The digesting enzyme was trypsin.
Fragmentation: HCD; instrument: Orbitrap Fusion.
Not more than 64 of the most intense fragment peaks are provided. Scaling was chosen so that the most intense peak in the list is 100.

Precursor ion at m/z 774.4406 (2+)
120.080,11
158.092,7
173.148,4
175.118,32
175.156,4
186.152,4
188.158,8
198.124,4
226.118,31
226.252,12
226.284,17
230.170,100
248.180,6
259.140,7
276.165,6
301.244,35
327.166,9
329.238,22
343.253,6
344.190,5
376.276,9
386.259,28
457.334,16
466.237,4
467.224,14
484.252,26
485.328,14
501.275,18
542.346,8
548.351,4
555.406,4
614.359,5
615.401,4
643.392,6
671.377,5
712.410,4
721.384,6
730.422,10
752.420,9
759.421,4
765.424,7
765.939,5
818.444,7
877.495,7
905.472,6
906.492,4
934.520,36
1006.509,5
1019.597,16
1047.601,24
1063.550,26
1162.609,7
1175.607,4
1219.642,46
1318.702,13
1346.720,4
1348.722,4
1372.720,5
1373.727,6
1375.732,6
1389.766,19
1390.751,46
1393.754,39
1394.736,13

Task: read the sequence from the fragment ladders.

Precursor m/z = 774.4406, charge = 2+, neutral mass = 1546.867 Da.

Here is the y series, read from the C-terminus and starting from water plus a proton (19.018):
y1 175.118: +156.100 = R
y2 276.165: +101.047 = T
y4 501.275: +225.110 = possibly P + Q (order not shown)
y5 614.359: +113.084 = L/I
y6 671.377: +57.018 = G
y7 818.444: +147.067 = F
y8 905.472: +87.028 = S
y9 1006.509: +101.037 = T
y10 1063.550: +57.041 = G
y11 1162.609: +99.059 = V
y12 1219.642: +57.033 = G
Beyond the last y ion, up to the whole peptide (MH+): 328.23 = V with the terminal +229.16

b series | from N-terminus | start H+ (1.007):
b1 329.238: +328.231 = V with the terminal +229.16
b2 386.259: +57.021 = G
b3 485.328: +99.069 = V
b4 542.346: +57.018 = G
b5 643.392: +101.046 = T
b6 730.422: +87.030 = S
b7 877.495: +147.073 = F
b8 934.520: +57.025 = G
b9 1047.601: +113.081 = L/I

These steps get as far as [TMT6plex]-VGVGTSFGL<225.110>TR, leaving the gaps open. L = Leu or Ile.

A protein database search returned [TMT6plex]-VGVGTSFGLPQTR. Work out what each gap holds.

PQ weighs 225.111, for the gap of 225.110.
Total: 1546.867 Da calculated, 1546.867 Da from the precursor.

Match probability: 0.99
What each peak is: 175.118 y1 +R, 276.165 y2 +T, 501.275 y4 +PQ, 614.359 y5 +L, 671.377 y6 +G, 818.444 y7 +F, 905.472 y8 +S, 1006.509 y9 +T, 1063.550 y10 +G, 1162.609 y11 +V, 1219.642 y12 +G, 329.238 b1 +[TMT6plex]-V, 386.259 b2 +G, 485.328 b3 +V, 542.346 b4 +G, 643.392 b5 +T, 730.422 b6 +S, 877.495 b7 +F, 934.520 b8 +G, 1047.601 b9 +L, 158.092 y1-17, 259.140 y2-17, 484.252 y4-17, 712.410 b6-18, 301.244 a1, 457.334 a3, 615.401 a5, 1019.597 a9, 765.424 prec-18(2+), 765.939 prec-17(2+), 198.124 PQ-28 internal, 226.118 PQ internal, 327.166 PQT internal, 120.080 Imm-F, 230.170 cleaved tag